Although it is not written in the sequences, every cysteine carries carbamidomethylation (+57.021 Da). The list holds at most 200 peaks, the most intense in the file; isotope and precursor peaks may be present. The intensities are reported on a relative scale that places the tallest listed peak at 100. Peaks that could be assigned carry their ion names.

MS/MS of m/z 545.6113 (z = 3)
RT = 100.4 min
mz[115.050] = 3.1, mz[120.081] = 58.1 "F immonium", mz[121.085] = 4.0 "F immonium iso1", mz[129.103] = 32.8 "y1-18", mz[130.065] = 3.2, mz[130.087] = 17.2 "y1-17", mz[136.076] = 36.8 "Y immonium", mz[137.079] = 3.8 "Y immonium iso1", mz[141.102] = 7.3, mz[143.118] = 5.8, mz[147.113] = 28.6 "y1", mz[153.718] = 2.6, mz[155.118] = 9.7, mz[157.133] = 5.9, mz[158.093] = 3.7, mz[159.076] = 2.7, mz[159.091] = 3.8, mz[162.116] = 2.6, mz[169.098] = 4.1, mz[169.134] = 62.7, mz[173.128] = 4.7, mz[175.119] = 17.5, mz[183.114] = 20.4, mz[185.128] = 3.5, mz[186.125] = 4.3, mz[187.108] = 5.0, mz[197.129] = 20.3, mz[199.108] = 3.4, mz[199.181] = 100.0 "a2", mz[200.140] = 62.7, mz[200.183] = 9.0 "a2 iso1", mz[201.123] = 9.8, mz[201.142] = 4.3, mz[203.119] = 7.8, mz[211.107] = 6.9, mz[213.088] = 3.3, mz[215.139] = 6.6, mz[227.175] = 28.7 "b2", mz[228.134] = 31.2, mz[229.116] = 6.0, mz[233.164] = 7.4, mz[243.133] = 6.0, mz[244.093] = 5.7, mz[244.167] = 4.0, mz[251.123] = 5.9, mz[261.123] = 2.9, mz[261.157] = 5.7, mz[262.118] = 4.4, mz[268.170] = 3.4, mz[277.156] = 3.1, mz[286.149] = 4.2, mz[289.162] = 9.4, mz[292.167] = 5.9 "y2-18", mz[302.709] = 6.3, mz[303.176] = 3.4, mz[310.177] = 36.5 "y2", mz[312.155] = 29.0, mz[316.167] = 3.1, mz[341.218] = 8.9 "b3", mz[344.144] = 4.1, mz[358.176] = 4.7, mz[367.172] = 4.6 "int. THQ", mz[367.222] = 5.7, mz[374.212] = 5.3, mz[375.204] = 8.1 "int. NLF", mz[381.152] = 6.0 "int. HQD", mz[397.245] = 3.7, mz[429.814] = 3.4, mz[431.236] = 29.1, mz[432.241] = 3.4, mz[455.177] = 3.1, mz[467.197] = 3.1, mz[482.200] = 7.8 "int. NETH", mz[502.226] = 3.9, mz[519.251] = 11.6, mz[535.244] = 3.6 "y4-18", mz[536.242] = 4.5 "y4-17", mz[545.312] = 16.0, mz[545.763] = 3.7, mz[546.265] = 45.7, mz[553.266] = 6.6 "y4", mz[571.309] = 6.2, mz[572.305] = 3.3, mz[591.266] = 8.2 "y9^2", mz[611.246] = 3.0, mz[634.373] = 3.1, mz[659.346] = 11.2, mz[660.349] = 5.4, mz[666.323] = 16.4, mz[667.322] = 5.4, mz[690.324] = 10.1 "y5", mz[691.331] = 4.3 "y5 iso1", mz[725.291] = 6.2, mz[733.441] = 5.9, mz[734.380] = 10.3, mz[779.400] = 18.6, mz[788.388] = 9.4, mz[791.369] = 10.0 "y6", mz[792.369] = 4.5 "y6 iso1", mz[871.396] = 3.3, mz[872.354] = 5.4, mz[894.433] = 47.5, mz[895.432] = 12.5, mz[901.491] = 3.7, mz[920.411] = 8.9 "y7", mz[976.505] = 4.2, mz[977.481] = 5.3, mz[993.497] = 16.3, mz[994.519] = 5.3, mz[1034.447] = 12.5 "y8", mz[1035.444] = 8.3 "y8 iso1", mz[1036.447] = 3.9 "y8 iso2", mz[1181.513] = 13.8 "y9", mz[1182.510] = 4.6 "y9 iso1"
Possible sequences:
#1 LINLFNETHQDYK - 99%
Elemental formula: C74H111N19O23
Theoretical neutral mass: 1633.8100 Da
Mass error: +1.3 ppm
Matched intensity: 39%
Backbone bonds with an ion: 10 of 12
Source protein: Putative syntaxin-2 (syx-2, Q20574)
Position in protein: 130-142
Species: Caenorhabditis elegans

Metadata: The study's record names Caenorhabditis elegans and Homo sapiens. The peptides come from proteins digested with trypsin. How were the spectra acquired? On Q Exactive HF, using HCD.